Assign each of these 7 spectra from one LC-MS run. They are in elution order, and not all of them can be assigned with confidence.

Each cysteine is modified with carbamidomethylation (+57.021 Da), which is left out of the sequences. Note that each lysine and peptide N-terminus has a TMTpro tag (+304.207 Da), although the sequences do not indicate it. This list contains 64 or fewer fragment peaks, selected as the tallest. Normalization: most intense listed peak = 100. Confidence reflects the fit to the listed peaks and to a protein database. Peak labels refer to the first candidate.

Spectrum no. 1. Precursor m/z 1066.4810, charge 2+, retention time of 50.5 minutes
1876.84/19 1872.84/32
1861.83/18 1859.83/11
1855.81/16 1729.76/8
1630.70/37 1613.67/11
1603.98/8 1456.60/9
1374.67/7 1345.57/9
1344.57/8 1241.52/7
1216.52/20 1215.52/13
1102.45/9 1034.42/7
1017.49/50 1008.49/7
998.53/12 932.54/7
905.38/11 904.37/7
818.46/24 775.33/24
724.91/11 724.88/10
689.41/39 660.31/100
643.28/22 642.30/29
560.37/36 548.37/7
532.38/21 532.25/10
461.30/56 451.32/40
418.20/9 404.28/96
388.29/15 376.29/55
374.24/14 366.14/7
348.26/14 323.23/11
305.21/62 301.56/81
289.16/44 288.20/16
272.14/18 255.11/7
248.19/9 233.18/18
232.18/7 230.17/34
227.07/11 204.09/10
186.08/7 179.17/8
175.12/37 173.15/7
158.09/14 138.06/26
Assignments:
- 158.09: y1-NH3
- 175.12: y1
- 272.14: y2-NH3
- 289.16: y2
- 305.21: cleaved tag
- 376.29: a1
- 404.28: b1
- 418.20: y3
- 461.30: b2
- 532.25: y4
- 532.38: a3
- 560.37: b3
- 642.30: y5-H2O
- 643.28: y5-NH3
- 660.31: y5
- 689.41: b4
- 775.33: y6
- 818.46: b5
- 904.37: y7
- 905.38: y7 iso1
- 1102.45: y9-H3PO4
- 1215.52: y10-H3PO4
- 1216.52: y10-H3PO4 iso1
- 1344.57: y11-H3PO4
- 1345.57: y11-H3PO4 iso1
Candidate sequences: {"VGVEELS(ph)EEDQNENR via the M+1 peak": "firm"}
Chemical formula: C77[13C]7H137N22[15N]2O38P; Explained intensity: 55%

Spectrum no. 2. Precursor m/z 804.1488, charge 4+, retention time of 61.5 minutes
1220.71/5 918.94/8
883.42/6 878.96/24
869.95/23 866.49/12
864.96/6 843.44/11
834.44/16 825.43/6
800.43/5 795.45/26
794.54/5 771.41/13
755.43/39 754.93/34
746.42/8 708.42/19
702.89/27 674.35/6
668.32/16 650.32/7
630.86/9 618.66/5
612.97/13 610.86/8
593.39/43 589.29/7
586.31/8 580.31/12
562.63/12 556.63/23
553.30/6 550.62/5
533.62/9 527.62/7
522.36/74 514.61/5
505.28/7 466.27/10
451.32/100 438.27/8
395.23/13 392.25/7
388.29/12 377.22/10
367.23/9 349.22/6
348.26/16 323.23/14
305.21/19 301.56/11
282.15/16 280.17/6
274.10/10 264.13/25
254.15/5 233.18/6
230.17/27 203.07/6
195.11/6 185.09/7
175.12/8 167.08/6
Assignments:
- 264.13: int. PPS-H2O
- 274.10: int. ASD
- 282.15: int. PPS
- 305.21: cleaved tag
- 395.23: int. PPSL
- 451.32: y1
- 466.27: int. PPSLA
- 522.36: y2
- 553.30: int. PPSLAS
- 593.39: y3
- 610.86: b6-H3PO4^2
- 630.86: y10^2
- 708.42: y4
- 794.54: b2
- 795.45: y5
- 866.49: y6
- 1220.71: b6-H3PO4
Candidate sequences: {"GKIS(ph)EDS(ph)N(deam)HGSAPPSLASDAAK via the M+1 peak": "fair", "GKIS(ph)EDS(ph)NHGSAPPSLASDAAK via the M+2 peak": "speculative", "GKIS(ph)EDSNHGS(ph)APPSLASDAAK via the M+2 peak": "speculative"}

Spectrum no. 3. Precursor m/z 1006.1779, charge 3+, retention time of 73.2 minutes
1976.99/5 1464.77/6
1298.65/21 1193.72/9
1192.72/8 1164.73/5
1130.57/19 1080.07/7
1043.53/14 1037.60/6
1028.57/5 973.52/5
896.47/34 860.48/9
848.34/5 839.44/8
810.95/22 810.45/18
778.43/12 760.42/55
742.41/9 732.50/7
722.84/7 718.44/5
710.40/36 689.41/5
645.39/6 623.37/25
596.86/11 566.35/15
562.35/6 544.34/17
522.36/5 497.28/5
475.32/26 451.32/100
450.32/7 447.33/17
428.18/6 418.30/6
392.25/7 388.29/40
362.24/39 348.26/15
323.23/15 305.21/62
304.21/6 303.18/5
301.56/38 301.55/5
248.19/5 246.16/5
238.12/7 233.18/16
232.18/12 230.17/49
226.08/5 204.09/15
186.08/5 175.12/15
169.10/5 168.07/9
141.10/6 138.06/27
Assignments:
- 141.10: int. PA-CO
- 169.10: int. PA
- 305.21: cleaved tag
- 362.24: b1
- 428.18: int. PSEN
- 447.33: a2
- 451.32: y1
- 475.32: b2
- 544.34: b3-H2O
- 562.35: b3
- 566.35: y2
- 596.86: b6-H3PO4^2
- 623.37: y3
- 645.39: b4-H3PO4
- 710.40: y4
- 760.42: b5-H3PO4
- 810.45: b10-H3PO4^2
- 810.95: b10-H3PO4^2 iso1
- 839.44: y5
- 896.47: y6
- 1043.53: y7
- 1130.57: y8
- 1192.72: b6-H3PO4
- 1193.72: b6-H3PO4 iso1
- 1298.65: y10
Candidate sequences: {"GIST(ph)DKPSENPASFGESGDK via the M+1 peak": "fair", "GIS(ph)TDKPSENPASFGESGDK via the M+1 peak": "speculative", "GISTDKPS(ph)ENPASFGESGDK via the M+1 peak": "speculative"}
Positional isomers that this scan does not fully resolve.

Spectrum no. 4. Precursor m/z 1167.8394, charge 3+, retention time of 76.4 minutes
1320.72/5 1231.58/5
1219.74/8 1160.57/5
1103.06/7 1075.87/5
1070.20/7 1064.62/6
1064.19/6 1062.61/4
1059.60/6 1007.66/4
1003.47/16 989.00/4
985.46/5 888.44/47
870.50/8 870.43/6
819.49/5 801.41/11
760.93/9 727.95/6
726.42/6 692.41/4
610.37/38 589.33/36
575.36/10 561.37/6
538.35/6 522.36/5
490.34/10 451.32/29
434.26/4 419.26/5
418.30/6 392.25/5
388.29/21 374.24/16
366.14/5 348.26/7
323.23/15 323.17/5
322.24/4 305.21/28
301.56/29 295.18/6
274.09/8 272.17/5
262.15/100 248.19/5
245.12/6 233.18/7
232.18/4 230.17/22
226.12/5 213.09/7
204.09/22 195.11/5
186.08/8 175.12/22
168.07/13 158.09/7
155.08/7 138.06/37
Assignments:
- 158.09: y1-NH3
- 175.12: y1
- 213.09: int. PD
- 245.12: y2-NH3
- 262.15: y2
- 305.21: cleaved tag
- 419.26: b1
- 575.36: b2
- 589.33: y5
- 610.37: b5^2
- 726.42: b7-H3PO4^2
- 801.41: y7
- 870.43: y8-H2O
- 888.44: y8
- 985.46: y9-H2O
- 1003.47: y9
- 1007.66: b3
- 1219.74: b5
- 1231.58: y11
Candidate sequences: {"NRKPDYS(ph)S(ph)S(ph)EEELDDSPDVLDSR": "fair", "NRKPDY(ph)SS(ph)S(ph)EEELDDSPDVLDSR": "speculative", "NRKPDY(ph)S(ph)S(ph)SEEELDDSPDVLDSR": "speculative", "NRKPDY(ph)S(ph)SS(ph)EEELDDSPDVLDSR": "speculative"}
Positional isomers that this scan does not fully resolve.

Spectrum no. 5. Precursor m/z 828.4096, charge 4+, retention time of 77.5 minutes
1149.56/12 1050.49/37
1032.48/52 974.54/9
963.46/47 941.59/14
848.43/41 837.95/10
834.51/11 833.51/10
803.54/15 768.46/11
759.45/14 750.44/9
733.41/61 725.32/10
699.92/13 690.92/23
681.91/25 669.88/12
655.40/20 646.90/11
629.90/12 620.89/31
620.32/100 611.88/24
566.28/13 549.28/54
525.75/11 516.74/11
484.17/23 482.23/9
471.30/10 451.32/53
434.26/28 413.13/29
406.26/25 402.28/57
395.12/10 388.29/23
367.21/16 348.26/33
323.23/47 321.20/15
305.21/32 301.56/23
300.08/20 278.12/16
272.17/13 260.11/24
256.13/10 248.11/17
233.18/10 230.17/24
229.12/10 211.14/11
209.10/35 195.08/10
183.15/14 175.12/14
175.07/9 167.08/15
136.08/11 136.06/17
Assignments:
- 175.07: int. SS
- 183.15: int. PL-CO
- 209.10: int. HA
- 211.14: int. PL
- 229.12: int. LD
- 256.13: int. ASP
- 305.21: cleaved tag
- 402.28: y4^2
- 406.26: a1
- 434.26: b1
- 451.32: y1
- 549.28: b2
- 620.32: b3
- 620.89: y9-H3PO4^2
- 669.88: y9^2
- 699.92: y11-H3PO4^2
- 733.41: b4
- 768.46: y12-H3PO4^2
- 803.54: y4
- 848.43: b5
- 963.46: b6
- 1032.48: b7-H2O
- 1050.49: b7
- 1149.56: b8
Candidate sequences: {"EDALDDSVSSSS(ph)VHASPLASS(ph)PVRK via the M+1 peak": "speculative", "EDALDDSVSSSS(ph)VHAS(ph)PLASSPVRK via the M+1 peak": "speculative", "EDALDDSVSSS(ph)SVHASPLASS(ph)PVRK via the M+1 peak": "speculative", "EDALDDSVSSS(ph)SVHAS(ph)PLASSPVRK via the M+1 peak": "speculative"}
Positional isomers that this scan does not fully resolve.

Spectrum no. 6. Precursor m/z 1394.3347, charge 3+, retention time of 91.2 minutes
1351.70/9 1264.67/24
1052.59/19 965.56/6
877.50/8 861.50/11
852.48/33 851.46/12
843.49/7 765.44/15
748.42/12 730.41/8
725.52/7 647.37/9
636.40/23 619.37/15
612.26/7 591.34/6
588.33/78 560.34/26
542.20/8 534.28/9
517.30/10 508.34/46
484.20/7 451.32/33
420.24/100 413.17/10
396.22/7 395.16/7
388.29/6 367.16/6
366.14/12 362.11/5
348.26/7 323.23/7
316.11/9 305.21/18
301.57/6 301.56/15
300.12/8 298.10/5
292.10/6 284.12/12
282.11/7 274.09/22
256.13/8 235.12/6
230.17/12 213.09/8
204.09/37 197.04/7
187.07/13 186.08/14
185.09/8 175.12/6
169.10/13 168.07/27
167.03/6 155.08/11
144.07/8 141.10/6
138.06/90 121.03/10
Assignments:
- 141.10: int. PA-CO
- 155.08: int. PG
- 169.10: int. PA
- 185.09: int. SP
- 187.07: int. GE
- 213.09: int. PD
- 256.13: int. SPA
- 282.11: int. SPD-H2O
- 284.12: int. PGE
- 298.10: int. GEE-H2O
- 300.12: int. SPD
- 305.21: cleaved tag
- 316.11: int. GEE
- 362.11: int. PPS(ph)
- 396.22: int. PAVQ
- 413.17: int. PGEE
- 420.24: b1
- 451.32: y1
- 484.20: int. PGEEA
- 508.34: y2
- 517.30: b2
- 560.34: a3
- 588.33: b3
- 612.26: int. PGEEAQ
- 619.37: y3-NH3
- 636.40: y3
- 748.42: y4-NH3
- 765.44: y4
- 851.46: b6-H3PO4
- 852.48: y5
- 965.56: y6
- 1052.59: y7
- 1264.67: y9
- 1351.70: y10
Candidate sequences: {"DPAPPS(ph)PTSTSPAVQPGEEAQGDDLSPDSLSEQGK via the M+1 peak": "tentative", "DPAPPSPTSTS(ph)PAVQPGEEAQGDDLSPDSLSEQGK via the M+1 peak": "speculative", "DPAPPSPTS(ph)TSPAVQPGEEAQGDDLSPDSLSEQGK via the M+1 peak": "speculative"}
Positional isomers that this scan does not fully resolve.

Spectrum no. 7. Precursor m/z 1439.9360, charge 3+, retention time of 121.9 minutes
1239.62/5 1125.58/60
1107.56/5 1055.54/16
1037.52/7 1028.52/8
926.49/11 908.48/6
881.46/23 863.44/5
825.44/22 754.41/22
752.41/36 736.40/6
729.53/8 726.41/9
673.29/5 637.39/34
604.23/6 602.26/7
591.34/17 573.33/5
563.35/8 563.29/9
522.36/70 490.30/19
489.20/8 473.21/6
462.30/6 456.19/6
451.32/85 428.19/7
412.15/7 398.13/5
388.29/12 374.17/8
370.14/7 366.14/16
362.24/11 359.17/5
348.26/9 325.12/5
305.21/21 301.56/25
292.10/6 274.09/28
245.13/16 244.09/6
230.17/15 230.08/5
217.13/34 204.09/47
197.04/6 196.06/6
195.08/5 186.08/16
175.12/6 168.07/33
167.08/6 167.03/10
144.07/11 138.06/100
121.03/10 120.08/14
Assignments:
- 120.08: immonium F
- 217.13: int. PF-CO
- 230.08: int. N(deam)GG
- 244.09: int. NE
- 245.13: int. PF
- 305.21: cleaved tag
- 359.17: int. NPF
- 362.24: b1
- 374.17: int. PFE
- 451.32: y1
- 462.30: a2
- 473.21: int. PFGGN
- 489.20: int. PFED
- 490.30: b2
- 522.36: y2
- 563.29: y7^2
- 563.35: a3
- 573.33: b3-H2O
- 591.34: b3
- 602.26: int. PFGGNE
- 604.23: int. PFEDD
- 637.39: y3
- 726.41: a4
- 736.40: b4-H2O
- 752.41: y4
- 754.41: b4
- 825.44: b5
- 863.44: y5-H2O
- 881.46: y5
- 908.48: b6-H2O
- 926.49: b6
- 1028.52: y6
- 1037.52: b7-H2O
- 1055.54: b7
- 1107.56: y7-H2O
- 1125.58: y7
- 1239.62: y8
Candidate sequences: {"GQTYATEWS(ph)DDES(ph)GNPFGGNEAN(deam)GGANPFEDDAK via the M+1 peak": "tentative", "GQTYATEWS(ph)DDES(ph)GNPFGGNEANGGANPFEDDAK via the M+2 peak": "speculative", "GQTYATEWS(ph)DDES(ph)GNPFGGN(deam)EANGGANPFEDDAK via the M+1 peak": "speculative", "GQTYATEWS(ph)DDES(ph)GN(deam)PFGGNEANGGANPFEDDAK via the M+1 peak": "speculative"}
The 1 Da shift has two readings: isotope or deamidation.

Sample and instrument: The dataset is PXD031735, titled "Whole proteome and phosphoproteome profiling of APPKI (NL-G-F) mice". The analysed material came from Mus musculus. Brain proteome and phosphoproteome of APP knock-in (NL-G-F) mice were profiled with TMT labelling and compared with wild type controls to understand molecular changes in amyloid pathology. Recorded for this sample: material: brain. Digestion enzyme: trypsin. Fragmentation by HCD; spectra measured on Q Exactive HF.